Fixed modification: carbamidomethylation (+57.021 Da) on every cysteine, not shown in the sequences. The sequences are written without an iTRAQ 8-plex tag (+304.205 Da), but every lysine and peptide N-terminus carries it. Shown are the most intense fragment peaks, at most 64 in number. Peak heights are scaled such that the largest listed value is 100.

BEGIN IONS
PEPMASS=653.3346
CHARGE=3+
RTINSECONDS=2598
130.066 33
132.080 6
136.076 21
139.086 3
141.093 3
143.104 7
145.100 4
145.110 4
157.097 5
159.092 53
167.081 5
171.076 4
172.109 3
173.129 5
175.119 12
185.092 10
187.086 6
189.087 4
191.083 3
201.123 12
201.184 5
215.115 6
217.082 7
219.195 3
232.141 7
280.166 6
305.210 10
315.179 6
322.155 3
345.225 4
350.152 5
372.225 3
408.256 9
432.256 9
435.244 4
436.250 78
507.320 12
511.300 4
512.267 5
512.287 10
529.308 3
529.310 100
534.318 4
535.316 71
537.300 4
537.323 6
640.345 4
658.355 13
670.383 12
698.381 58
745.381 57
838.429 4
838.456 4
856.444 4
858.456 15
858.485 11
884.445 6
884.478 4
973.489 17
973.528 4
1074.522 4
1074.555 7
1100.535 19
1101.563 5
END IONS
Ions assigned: Imm-Y = 136.076, int PS-CO = 157.097, Imm-W = 159.092, int PS-H2O = 167.081, int IS-CO = 173.129, y1 = 175.119, int PS = 185.092, int TD-CO = 189.087, int IS = 201.123, y2-NH3 = 215.115, int TD = 217.082, y2 = 232.141, intact tag = 305.210, y3 = 345.225, a1 = 408.256, y4 = 432.256, b1 = 436.250, a2 = 507.320, y5-H2O = 511.300, y5-NH3 = 512.287, y5 = 529.310, b2 = 535.316, y6-H2O = 640.345, y6 = 658.355, a3 = 670.383, b3 = 698.381, y7 = 745.381, y8 = 858.456, b4 = 884.478, y9 = 973.489, y10 = 1074.555, b6 = 1100.535
Putative peptide: MVYWTDISEPSIGR 99%
Modifications: only the fixed ones
Molecular formula: C81[13C]7H136N21[15N]O26S
Precursor error: -5.2 ppm
Share of listed intensity explained: 79%
Cleavages seen: 13 of 13

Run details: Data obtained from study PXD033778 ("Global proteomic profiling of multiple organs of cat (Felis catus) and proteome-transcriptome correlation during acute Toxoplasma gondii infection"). The sample comes from Felis catus. Digested with trypsin. The mass spectrometer used for acquisition was TripleTOF 5600.